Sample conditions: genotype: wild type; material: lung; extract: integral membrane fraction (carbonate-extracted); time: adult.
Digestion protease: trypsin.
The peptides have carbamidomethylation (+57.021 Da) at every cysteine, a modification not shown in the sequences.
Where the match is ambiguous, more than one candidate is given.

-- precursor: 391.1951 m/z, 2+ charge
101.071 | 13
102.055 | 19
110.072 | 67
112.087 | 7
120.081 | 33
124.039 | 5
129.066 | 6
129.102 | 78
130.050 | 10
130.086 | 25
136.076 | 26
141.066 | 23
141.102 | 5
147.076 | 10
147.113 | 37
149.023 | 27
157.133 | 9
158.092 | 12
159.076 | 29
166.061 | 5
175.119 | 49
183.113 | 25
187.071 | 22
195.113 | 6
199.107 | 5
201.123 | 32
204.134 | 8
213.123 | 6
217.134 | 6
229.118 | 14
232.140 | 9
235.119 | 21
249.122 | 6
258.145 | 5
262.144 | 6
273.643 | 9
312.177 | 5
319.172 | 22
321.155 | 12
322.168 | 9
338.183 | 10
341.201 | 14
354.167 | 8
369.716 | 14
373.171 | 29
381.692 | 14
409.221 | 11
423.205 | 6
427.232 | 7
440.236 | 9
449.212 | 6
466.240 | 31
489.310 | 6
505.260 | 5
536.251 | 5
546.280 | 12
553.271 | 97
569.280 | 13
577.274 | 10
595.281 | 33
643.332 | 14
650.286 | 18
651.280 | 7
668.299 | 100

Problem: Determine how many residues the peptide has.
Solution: 7 amino acid residues.

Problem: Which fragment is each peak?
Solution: 175.119: y1 +R, 409.221: y3 +FS, 466.240: y4 +G, 553.271: y5 +S, 229.118: b2 +EV, 373.171: b4 +SG, 158.092: y1-NH3, 449.212: y4-NH3, 102.055: a1, 201.123: a2, 112.087: immonium R-NH3, 120.081: immonium F

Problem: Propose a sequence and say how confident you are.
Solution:
  EVSGFSR	90%

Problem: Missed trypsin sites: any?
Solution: It has none.

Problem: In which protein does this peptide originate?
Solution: Uncharacterized protein (1700016A09Rik, Q9DAA9), residues 82 to 88.